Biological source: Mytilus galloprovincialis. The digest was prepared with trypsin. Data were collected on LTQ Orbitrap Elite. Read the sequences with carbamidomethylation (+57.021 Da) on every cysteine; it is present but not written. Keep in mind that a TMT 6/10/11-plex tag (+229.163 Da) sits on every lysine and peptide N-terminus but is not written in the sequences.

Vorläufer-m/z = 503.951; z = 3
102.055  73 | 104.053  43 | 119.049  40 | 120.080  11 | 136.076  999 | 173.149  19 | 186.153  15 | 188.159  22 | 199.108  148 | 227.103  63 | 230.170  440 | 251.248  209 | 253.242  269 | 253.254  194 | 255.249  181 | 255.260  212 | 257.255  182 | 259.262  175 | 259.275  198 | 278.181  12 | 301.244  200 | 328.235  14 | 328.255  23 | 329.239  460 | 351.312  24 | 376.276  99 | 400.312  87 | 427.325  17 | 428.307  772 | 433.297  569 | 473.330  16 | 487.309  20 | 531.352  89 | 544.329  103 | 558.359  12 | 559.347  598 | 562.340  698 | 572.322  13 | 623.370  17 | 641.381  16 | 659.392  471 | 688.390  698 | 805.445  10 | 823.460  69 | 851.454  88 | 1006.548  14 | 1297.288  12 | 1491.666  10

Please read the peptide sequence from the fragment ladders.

The neutral mass is 1508.831 Da for the 3+ precursor at m/z 503.951.

Beginning at water plus a proton (19.018), read the y ions from the C-terminus:
y1 376.276: +357.258 = K(+229.16)
y2 433.297: +57.021 = G
y3 562.340: +129.043 = E
y4 659.392: +97.052 = P
Gap between the last y ion and the whole peptide (MH+): 850.45 = a gap that this step does not resolve

b ladder (N-terminus first), start = proton (1.007):
b1 329.239: +328.232 = V with the terminal +229.16
b2 428.307: +99.068 = V
b3 559.347: +131.040 = M
b4 688.390: +129.043 = E
b5 851.454: +163.064 = Y

The spectrum is assigned to VVMEYPEGK, calculated mass 1508.831 Da.

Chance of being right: 99%
Peak assignments:
102.055 imm. E
104.053 imm. M
136.076 imm. Y
199.108 int PE-CO
227.103 int PE
230.170 whole tag
301.244 a1+
329.239 b1+
376.276 y1+
400.312 a2+
428.307 b2+
433.297 y2+
531.352 a3+
544.329 y3-H2O+
559.347 b3+
562.340 y3+
641.381 y4-H2O+
659.392 y4+
688.390 b4+
823.460 a5+
851.454 b5+